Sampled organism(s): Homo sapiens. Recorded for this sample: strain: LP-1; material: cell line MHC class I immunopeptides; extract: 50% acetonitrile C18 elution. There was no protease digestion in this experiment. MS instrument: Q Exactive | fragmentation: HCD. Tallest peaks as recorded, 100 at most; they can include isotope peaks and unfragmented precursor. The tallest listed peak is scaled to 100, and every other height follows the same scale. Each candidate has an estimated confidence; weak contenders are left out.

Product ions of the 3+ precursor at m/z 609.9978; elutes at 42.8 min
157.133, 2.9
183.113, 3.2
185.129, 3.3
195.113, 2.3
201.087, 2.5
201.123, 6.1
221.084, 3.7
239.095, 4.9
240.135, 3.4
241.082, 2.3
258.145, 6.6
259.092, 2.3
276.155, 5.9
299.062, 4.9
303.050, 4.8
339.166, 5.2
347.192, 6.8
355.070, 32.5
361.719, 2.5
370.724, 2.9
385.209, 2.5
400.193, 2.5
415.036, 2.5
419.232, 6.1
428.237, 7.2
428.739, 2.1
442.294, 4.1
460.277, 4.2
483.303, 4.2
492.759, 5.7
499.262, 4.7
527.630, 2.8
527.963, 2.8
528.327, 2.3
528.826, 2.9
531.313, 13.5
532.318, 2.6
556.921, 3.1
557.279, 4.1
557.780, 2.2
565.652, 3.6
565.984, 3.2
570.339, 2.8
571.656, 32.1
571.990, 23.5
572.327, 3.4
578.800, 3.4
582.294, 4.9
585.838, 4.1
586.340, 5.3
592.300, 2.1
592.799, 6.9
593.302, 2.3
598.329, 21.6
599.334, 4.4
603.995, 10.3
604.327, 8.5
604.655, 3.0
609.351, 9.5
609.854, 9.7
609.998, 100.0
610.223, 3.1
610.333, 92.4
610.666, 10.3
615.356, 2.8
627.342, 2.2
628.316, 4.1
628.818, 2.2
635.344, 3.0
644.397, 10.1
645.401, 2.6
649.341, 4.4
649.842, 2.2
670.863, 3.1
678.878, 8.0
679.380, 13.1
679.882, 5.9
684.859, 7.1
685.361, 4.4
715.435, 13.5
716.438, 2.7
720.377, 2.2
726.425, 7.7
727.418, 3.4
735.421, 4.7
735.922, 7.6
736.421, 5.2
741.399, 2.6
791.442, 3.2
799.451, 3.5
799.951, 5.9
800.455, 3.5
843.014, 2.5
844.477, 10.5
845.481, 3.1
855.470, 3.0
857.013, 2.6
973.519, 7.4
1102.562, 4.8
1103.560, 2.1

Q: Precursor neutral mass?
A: The m/z less the proton mass (1.00728), all multiplied by 3, is 1826.972 Da.

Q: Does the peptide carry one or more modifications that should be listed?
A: None to report.

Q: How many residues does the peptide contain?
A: 16 amino acid residues.

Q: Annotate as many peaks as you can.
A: y2 at 276.155 | y3 at 347.192 | y4 at 460.277 | y5 at 531.313 | y6 at 644.397 | y7 at 715.435 | y8 at 844.477 | y9 at 973.519 | y10 at 1102.562 | y15^3 at 571.656 | b3 at 400.193 | b4 at 499.262 | b5 at 598.329 | b6 at 726.425 | b7 at 855.470 | b7^2 at 428.237 | b8^2 at 492.759 | b9^2 at 557.279 | b10^2 at 592.799 | b11^2 at 649.341 | b12^2 at 684.859 | b13^2 at 741.399 | y2-H2O at 258.145 | b7-H2O^2 at 419.232 | a5 at 570.339 | prec-H2O^3 at 603.995 | prec^3 at 609.998 | int. AI-CO at 157.133 | int. AI at 185.129 | int. EA at 201.087 | int. EE-H2O at 241.082 | int. EE at 259.092 | int. EAIA at 385.209 | int. QRVV at 483.303 | b7^2 iso1 at 428.739 | y5 iso1 at 532.318 | b9^2 iso1 at 557.780 | y15^3 iso1 at 571.990 | y15^3 iso2 at 572.327 | b10^2 iso1 at 593.302 | b5 iso1 at 599.334 | prec-H2O^3 iso1 at 604.327 | prec^3 iso1 at 610.333 | prec^3 iso2 at 610.666 | y6 iso1 at 645.401 | b11^2 iso1 at 649.842 | b12^2 iso1 at 685.361 | y7 iso1 at 716.438 | y8 iso1 at 845.481 | y10 iso1 at 1103.560

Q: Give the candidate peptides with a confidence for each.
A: DQRVVKEEEAIALAEK - secure, 99%